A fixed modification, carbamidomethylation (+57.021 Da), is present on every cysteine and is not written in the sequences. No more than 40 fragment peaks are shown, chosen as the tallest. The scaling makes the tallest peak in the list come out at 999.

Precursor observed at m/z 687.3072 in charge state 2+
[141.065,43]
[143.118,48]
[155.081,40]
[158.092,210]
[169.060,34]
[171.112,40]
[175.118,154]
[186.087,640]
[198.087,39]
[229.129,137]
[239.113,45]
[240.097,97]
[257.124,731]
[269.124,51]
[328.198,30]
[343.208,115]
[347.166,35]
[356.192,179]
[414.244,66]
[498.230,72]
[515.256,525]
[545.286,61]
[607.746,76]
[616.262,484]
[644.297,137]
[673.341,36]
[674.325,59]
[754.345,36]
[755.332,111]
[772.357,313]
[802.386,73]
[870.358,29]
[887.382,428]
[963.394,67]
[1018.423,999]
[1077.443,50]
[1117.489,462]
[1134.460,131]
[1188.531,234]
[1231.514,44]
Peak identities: {"175.118": "y1 +R", "347.166": "y3 +GD", "515.256": "y5 +PA", "644.297": "y6 +E", "772.357": "y7 +Q", "887.382": "y8 +D", "1018.423": "y9 +M", "1117.489": "y10 +V", "1188.531": "y11 +A", "186.087": "b2 +NA", "257.124": "b3 +A", "356.192": "b4 +V", "498.230": "y5-NH3", "754.345": "y7-H2O", "755.332": "y7-NH3", "870.358": "y8-NH3", "169.060": "b2-NH3", "239.113": "b3-H2O", "240.097": "b3-NH3", "158.092": "a2", "229.129": "a3", "328.198": "a4", "143.118": "internal AV-CO", "171.112": "internal AV"}
Plausible peptides:
#1 NAAVMDQEPAGDR - secure
Molecular formula: C54H88N18O22S
Error: -3.1 ppm
Explained intensity: 80%
Cleavages seen: 9 of 12
Measured neutral mass: 1372.600 Da
Residues the ladder does not order: N1-A2, P9-A10, G11-D12

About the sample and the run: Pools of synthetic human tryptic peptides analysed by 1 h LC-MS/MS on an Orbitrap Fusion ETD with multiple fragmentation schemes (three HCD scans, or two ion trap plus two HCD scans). Fragmentation was done with HCD. Material: synthetic peptides.